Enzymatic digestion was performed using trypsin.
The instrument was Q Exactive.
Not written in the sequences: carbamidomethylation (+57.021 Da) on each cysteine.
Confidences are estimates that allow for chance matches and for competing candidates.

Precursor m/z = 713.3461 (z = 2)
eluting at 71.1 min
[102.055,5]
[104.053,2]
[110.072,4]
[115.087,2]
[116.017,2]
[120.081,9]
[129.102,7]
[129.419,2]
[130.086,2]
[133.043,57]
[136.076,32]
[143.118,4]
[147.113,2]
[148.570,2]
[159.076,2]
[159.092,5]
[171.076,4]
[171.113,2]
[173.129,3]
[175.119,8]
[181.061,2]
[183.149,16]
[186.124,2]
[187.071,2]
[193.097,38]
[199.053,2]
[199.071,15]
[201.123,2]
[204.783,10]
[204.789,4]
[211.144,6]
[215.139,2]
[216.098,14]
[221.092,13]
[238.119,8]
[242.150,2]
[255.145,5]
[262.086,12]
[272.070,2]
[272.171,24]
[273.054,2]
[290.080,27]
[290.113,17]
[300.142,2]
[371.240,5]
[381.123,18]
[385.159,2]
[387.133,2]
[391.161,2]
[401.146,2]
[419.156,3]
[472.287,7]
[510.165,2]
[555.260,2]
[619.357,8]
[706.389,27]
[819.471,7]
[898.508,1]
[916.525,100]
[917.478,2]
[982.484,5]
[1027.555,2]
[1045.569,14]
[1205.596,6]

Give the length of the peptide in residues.
Its length is 12 residues.

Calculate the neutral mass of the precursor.
By the relation M = (m/z − 1.00728) × 2, M is 1424.678 Da.

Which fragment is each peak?
y1 = 175.119 | y2 = 272.171 | y3 = 371.240 | y4 = 472.287 | y5 = 619.357 | y6 = 706.389 | y7 = 819.471 | y8 = 916.525 | y9 = 1045.569 | y10 = 1205.596 | b2 = 221.092 | b3 = 381.123 | b4 = 510.165 | y2-NH3 = 255.145 | y8-H2O = 898.508 | y9-H2O = 1027.555 | a2 = 193.097 | int. IS-CO = 173.129 | int. PI-CO = 183.149 | int. IS = 201.123 | int. PI = 211.144 | int. CE-CO = 262.086 | int. CE-H2O = 272.070 | int. CE = 290.080 | int. CEP = 387.133 | immonium E = 102.055 | immonium F = 120.081 | immonium C(cam) = 133.043 | immonium Y = 136.076

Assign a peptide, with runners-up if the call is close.
GYCEPISFTVPR (prob. 99%)

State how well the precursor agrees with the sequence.
m/z (calc) = 713.3452; error = +1.3 ppm.

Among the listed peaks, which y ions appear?
y1, y2, y3, y4, y5, y6, y7, y8, y9 and y10.

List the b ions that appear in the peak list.
b2, b3 and b4.

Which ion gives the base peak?
The m/z 916.525 peak is y8, meaning the last 8 residues (PISFTVPR), charge 1+.